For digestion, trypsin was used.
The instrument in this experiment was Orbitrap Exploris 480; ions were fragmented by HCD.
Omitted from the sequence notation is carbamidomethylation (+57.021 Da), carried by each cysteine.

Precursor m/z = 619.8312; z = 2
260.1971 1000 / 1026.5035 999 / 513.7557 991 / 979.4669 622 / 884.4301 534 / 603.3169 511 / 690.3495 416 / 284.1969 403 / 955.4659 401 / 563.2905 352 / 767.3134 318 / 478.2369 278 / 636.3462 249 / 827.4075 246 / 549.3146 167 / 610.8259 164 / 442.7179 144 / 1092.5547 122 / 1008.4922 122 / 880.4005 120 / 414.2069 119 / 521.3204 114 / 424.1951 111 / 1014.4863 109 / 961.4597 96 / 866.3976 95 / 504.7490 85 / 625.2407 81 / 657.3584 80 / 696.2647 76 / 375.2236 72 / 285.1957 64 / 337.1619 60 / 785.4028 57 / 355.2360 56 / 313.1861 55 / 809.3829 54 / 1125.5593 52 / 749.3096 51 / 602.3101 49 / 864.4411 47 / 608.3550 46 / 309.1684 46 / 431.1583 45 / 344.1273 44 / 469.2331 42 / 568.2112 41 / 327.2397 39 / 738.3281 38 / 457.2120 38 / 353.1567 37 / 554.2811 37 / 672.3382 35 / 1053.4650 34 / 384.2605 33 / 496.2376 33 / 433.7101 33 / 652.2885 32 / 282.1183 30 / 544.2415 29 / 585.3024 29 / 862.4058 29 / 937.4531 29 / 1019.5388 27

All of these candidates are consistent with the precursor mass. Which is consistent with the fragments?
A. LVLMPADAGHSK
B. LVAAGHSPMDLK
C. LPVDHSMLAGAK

LVAAGHSPMDLK, listed as B. Matched b and y ions stand at 6 for A, 20 for B and 3 for C.

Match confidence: 0.99
Peak identities: y2 260.1971 | y10 1026.5035 | y10++ 513.7557 | b10 979.4669 | y8 884.4301 | y5 603.3169 | y6 690.3495 | b3 284.1969 | y9 955.4659 | y11++ 563.2905 | y9++ 478.2369 | b7 636.3462 | y7 827.4075 | b6 549.3146 | parent-H2O++ 610.8259 | y8++ 442.7179 | b11 1092.5547 | y10-H2O 1008.4922 | y7++ 414.2069 | a6 521.3204 | b10-H2O 961.4597 | y10-H2O++ 504.7490 | y3 375.2236 | y6-NH3++ 337.1619 | b4 355.2360 | b9 864.4411 | a7 608.3550 | int(SPMD) 431.1583 | int(PMD) 344.1273 | y9-H2O++ 469.2331 | a4 327.2397 | int(PMDL) 457.2120 | int(AGHS) 353.1567 | y11-H2O++ 554.2811 | y6-H2O 672.3382 | y8-H2O++ 433.7101 | int(GHS) 282.1183 | y5-H2O 585.3024 | y9-H2O 937.4531